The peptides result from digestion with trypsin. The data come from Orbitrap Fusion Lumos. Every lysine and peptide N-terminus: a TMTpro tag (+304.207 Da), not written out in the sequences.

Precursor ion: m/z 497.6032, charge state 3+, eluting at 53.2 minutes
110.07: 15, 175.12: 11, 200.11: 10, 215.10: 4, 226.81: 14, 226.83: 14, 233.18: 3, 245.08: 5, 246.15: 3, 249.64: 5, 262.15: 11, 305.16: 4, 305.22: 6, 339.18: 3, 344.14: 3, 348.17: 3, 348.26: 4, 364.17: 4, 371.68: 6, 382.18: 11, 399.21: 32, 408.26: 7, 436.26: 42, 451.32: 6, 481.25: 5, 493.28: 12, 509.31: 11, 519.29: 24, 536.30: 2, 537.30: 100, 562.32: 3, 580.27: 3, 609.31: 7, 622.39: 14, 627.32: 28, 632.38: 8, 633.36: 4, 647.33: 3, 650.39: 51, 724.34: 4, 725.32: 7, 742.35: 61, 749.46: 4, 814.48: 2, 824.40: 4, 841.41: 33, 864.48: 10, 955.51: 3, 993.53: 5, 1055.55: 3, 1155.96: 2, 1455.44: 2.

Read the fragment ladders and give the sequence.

For precursor m/z 497.6032 and charge 3+: neutral mass 1489.788 Da.

From a start of water plus a proton (19.018), the y ions read from the C-terminal end:
y1 175.12: +156.10 = R
y2 262.15: +87.03 = S
y3 399.21: +137.06 = H
y5 627.32: +228.11 = a gap (could be D + L/I, or E + V, or M + P, in either order)
y6 742.35: +115.03 = D
y7 841.41: +99.06 = V
y9 1055.55: +214.14 = a gap (could be L/I + T, in either order)
The whole peptide (MH+) lies 435.25 above the last y ion, matching M with the terminal +304.21

b ladder from the N-terminus, baseline proton = 1.007:
b1 436.26: +435.25 = M with the terminal +304.21
b2 537.30: +101.04 = T
b3 650.39: +113.09 = L/I
b4 749.46: +99.07 = V
b5 864.48: +115.02 = D
b6 993.53: +129.05 = E

b 993.53 plus y 399.21 differs from the neutral mass plus two protons by 99.06 = V

Matched to MTIVDEVHSR, 1489.788 Da calc. The masses do not tell L from I, so that choice is not read from the ladders.

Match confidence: 0.99
Marked peaks: imm. H = 110.07, y1 = 175.12, y3(2+) = 200.11, internal-VD = 215.10, internal-DE = 245.08, y4(2+) = 249.64, y2 = 262.15, y5-18(2+) = 305.16, intact tag = 305.22, internal-VDE = 344.14, y6(2+) = 371.68, y3-17 = 382.18, y3 = 399.21, a1 = 408.26, b1 = 436.26, y4-17 = 481.25, a2 = 509.31, b2-18 = 519.29, b2 = 537.30, y5-18 = 609.31, a3 = 622.39, y5 = 627.32, b3-18 = 632.38, b3 = 650.39, y6-18 = 724.34, y6-17 = 725.32, y6 = 742.35, b4 = 749.46, y7 = 841.41, b5 = 864.48, b6 = 993.53, y9 = 1055.55